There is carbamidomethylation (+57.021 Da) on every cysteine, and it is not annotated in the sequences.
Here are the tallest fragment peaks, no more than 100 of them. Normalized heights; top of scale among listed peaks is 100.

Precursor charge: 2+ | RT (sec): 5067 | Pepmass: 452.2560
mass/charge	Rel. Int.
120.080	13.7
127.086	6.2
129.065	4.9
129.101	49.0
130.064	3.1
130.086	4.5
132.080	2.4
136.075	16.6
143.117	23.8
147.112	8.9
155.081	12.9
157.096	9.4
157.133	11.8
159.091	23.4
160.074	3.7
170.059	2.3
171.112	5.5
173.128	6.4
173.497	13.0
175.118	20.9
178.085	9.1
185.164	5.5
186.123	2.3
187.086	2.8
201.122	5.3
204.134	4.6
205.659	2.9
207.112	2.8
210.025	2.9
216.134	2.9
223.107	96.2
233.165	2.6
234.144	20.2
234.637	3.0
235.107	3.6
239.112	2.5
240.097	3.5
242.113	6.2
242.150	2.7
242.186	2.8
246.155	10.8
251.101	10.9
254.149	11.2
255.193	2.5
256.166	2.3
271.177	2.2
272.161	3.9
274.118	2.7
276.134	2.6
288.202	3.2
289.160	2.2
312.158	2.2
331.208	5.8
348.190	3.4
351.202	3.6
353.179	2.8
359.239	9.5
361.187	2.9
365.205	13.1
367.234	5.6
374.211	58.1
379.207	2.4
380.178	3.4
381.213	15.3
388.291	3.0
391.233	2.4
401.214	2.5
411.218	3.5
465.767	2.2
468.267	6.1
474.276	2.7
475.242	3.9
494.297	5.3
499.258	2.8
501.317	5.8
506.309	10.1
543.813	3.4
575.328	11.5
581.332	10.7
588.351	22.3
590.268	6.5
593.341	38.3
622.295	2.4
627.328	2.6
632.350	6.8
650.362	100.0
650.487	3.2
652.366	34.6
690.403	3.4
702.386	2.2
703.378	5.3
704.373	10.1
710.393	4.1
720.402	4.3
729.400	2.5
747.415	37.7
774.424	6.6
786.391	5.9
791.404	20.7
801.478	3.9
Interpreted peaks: 175.118 y1 +R, 246.155 y2 +A, 359.239 y3 +L, 506.309 y4 +F, 593.341 y5 +S, 650.362 y6 +G, 747.415 y7 +P, 374.211 y7^2, 157.096 b2 +GV, 254.149 b3 +P, 729.400 b8, 575.328 y5-H2O, 632.350 y6-H2O, 365.205 y7-H2O^2, 129.101 a2, 242.113 int PGS, 348.190 int SFL, 120.080 imm F
Putative peptide: GVPGSFLAR, 99%
Mods: none
Molecular formula: C41H66N12O11
Error: +0.1 ppm
Observed mass: 902.497 Da

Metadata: The specimen is from Mus musculus. Protein cleavage by trypsin. The mass spectrometer used was Orbitrap Fusion Lumos, with HCD as the fragmentation method.